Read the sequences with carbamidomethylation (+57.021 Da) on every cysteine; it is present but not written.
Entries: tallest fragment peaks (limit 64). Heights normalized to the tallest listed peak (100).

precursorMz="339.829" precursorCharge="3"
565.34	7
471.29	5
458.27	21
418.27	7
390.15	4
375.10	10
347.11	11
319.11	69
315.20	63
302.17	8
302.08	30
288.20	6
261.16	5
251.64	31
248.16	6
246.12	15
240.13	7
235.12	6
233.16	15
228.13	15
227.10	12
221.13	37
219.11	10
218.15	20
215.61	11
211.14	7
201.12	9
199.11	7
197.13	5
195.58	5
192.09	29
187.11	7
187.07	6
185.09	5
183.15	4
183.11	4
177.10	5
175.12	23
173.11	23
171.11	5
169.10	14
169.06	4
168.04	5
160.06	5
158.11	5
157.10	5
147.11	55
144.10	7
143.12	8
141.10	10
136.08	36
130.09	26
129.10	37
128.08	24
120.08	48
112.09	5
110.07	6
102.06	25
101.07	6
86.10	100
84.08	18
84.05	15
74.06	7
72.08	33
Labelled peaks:
147.11 → y1
74.06 → y1^2+
218.15 → y2
129.10 → y1-H2O
130.09 → y1-NH3
201.12 → y2-NH3
102.06 → a1
72.08 → imm V
84.05 → imm E-H2O
84.08 → imm K-NH3
Call: EETDEPVAK [moderate]

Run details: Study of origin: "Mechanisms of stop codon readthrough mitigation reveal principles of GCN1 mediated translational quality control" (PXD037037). Organisms in this study: Caenorhabditis elegans and Homo sapiens. enzyme=trypsin. The peptide ions were fragmented by HCD; the mass spectrometer was Q Exactive HF.